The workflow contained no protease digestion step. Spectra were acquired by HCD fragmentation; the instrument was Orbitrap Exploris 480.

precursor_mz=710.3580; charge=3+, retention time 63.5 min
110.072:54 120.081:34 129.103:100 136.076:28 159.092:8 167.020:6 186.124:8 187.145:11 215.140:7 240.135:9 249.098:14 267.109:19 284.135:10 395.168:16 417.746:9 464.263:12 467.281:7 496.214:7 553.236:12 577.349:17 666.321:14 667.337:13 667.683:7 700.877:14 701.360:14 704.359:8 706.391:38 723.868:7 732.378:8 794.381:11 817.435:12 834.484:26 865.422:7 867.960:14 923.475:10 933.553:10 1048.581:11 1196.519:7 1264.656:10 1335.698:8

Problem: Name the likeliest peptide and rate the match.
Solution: {"[Acetyl]-SHQTGIQASEDVKEIFARA": "almost certain, 99%"}

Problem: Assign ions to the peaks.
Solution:
110.072,imm(H)
120.081,imm(F)
249.098,b2-H2O
267.109,b2
395.168,b3
417.746,y7 2+
464.263,y4
467.281,y8 2+
496.214,b4
553.236,b5
577.349,y5
666.321,b6
704.359,precursor-H2O 3+
706.391,y6
723.868,y13-NH3 2+
732.378,y13 2+
794.381,b7
817.435,y15 2+
834.484,y7
865.422,b8
867.960,y16 2+
923.475,y17-NH3 2+
933.553,y8
1048.581,y9
1196.519,b11
1264.656,y11
1335.698,y12

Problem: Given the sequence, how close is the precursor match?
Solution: From the calculated m/z, 710.3589, an error of -1.3 ppm follows.